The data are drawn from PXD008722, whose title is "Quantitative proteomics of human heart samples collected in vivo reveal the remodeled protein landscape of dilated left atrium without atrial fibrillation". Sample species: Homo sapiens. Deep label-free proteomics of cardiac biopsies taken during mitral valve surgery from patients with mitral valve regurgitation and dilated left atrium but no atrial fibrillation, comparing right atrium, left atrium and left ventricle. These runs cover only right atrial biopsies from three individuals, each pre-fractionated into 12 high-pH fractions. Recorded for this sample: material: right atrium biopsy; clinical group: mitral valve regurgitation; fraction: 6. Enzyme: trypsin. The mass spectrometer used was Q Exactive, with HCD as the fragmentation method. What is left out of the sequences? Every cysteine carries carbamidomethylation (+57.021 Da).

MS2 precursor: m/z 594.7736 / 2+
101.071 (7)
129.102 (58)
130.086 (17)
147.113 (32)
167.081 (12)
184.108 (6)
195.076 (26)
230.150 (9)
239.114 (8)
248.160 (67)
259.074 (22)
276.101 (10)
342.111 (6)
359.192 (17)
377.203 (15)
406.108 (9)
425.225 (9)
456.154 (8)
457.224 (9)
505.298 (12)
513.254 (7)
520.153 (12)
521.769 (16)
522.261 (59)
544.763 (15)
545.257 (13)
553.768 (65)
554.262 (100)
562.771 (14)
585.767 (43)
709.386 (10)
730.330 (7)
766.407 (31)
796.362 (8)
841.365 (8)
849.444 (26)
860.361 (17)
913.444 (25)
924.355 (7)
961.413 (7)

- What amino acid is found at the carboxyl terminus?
  K = lysine.

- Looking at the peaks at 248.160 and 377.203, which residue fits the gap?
  It works out to 129.043, which fits glutamate (E) (residue mass 129.043).

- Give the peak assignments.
  y2	248.160
y1-H2O	129.102
p-H2O²⁺	585.767
y1	147.113
y7	766.407
y8-CH4SO	849.444
y8	913.444
b2-NH3	259.074
y1-NH3	130.086
y3-H2O	359.192
y3	377.203
p-CH4SO²⁺	562.771
y4	505.298
b5-NH3	520.153
b2	276.101
y6	709.386
y2-H2O	230.150
b3-NH3	406.108
y8-CH4SO²⁺	425.225
y8²⁺	457.224
a1	101.071
b8-NH3	924.355

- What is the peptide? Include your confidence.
  QM[Oxidation]M[Oxidation]GGFKETK
Match probability: 99%

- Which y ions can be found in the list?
  y1, y2, y3, y4, y6, y7 and y8.

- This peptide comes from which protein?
  Protein kinase C and casein kinase substrate in neurons protein 2 (PACSIN2, Q9UNF0), residues 123 to 132.